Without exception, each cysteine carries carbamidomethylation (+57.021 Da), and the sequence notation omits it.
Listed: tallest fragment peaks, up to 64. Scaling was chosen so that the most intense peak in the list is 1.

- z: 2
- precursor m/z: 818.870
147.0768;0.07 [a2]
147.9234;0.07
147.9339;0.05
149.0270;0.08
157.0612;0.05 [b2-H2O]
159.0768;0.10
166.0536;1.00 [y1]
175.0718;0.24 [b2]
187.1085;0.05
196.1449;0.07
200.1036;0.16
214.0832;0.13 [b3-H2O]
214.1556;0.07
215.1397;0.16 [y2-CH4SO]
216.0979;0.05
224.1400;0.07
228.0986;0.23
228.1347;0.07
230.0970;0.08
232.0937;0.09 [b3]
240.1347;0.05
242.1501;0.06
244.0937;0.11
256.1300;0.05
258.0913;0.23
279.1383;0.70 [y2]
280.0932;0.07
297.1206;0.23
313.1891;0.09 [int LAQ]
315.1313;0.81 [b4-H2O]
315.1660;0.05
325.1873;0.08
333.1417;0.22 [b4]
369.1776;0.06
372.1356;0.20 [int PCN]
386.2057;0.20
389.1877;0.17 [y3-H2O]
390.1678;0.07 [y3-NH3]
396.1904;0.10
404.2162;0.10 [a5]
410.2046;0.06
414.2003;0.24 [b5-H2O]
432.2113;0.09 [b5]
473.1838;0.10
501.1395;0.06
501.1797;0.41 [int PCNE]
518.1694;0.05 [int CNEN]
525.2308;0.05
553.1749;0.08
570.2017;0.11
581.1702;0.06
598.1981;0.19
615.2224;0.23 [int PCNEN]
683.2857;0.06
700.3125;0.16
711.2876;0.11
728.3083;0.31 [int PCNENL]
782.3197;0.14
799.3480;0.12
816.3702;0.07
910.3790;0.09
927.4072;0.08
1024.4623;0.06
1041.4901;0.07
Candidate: SSGTVPCNENLAQLM(ox)
Est. probability: 90%
Theoretical neutral mass: 1635.7233 Da
Share of listed intensity explained: 57%
Organism: Caenorhabditis elegans

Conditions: This sample is of Caenorhabditis elegans origin. Recorded for this sample: strain: syp-4::ha(ie29); gfp::cosa-1(meIs8); genotype: HA-tagged SYP-4, GFP-tagged COSA-1; material: meiotic nuclei from germline; time: young adult (48 hours after L1); medium: peptone-enriched nematode growth medium with E. coli OP50; treatment: bait: anti-HA antibody (SYP-4::HA); extract: anti-HA immunoprecipitation, in-gel digestion. Digestion was done with chymotrypsin.